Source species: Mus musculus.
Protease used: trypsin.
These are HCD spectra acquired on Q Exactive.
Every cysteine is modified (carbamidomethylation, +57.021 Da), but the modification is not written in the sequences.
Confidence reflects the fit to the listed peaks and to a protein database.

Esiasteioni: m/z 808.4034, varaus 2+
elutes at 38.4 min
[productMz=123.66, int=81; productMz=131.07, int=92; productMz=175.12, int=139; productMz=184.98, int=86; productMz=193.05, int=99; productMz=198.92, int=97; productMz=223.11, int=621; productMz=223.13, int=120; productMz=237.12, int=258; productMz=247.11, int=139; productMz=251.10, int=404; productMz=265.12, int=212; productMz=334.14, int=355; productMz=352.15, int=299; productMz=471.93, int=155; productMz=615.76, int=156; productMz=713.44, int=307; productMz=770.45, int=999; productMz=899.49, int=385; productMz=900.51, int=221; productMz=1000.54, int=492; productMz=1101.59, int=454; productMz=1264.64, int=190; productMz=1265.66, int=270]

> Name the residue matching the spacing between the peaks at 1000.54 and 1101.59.
The match is threonine (T): gap 101.05, residue mass 101.05.

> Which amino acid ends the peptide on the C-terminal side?
R (arginine).

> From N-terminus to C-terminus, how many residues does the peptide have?
It has 14 residues.

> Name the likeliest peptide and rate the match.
{"SYTYTTEGPLVTQR": "99%"}

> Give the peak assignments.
[(175.12, "y1"), (223.11, "a2"), (237.12, "internal YT-CO"), (247.11, "internal YT-H2O"), (251.10, "b2"), (265.12, "internal YT"), (334.14, "b3-H2O"), (352.15, "b3"), (713.44, "y6"), (770.45, "y7"), (899.49, "y8"), (1000.54, "y9"), (1101.59, "y10"), (1264.64, "y11")]

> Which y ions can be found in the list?
y1, y6, y7, y8, y9, y10 and y11.

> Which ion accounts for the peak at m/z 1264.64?
Peak at m/z 1264.64, assigned y11: the last 11 residues (YTTEGPLVTQR), charge 1+.

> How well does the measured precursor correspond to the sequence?
Referenced to the computed m/z of 808.4018, the error is +2.0 ppm.